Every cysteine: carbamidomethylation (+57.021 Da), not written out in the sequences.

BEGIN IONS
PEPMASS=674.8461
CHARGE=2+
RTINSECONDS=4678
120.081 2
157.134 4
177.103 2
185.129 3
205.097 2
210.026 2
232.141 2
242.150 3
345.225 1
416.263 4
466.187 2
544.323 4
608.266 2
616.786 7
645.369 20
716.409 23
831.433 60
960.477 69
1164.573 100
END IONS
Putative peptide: ALGFEN(deam)ATQALGR, probability 99%
PTMs: deamidation on N6 | Chemical formula: C58H93N17O20 | Mass error: -0.5 ppm | Bond coverage: 10 of 12 | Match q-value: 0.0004 | From protein: Galectin-3-binding protein (LGALS3BP, Q08380) | Position in protein: 64-76 | Neutral mass: 1347.678 Da
Fragment assignments: y2 +GR at 232.141, y3 +L at 345.225, y4 +A at 416.263, y5 +Q at 544.323, y6 +T at 645.369, y7 +A at 716.409, y8 +N(deam) at 831.433, y9 +E at 960.477, y11 +GF at 1164.573, b2 +AL at 185.129, b3 +G at 242.150, a2 at 157.134, int. GF-28 at 177.103, int. GF at 205.097, Imm-F at 120.081

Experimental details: Organism of origin: Homo sapiens. Enzyme used for proteolysis: trypsin. The experiment used Q Exactive as its mass spectrometer.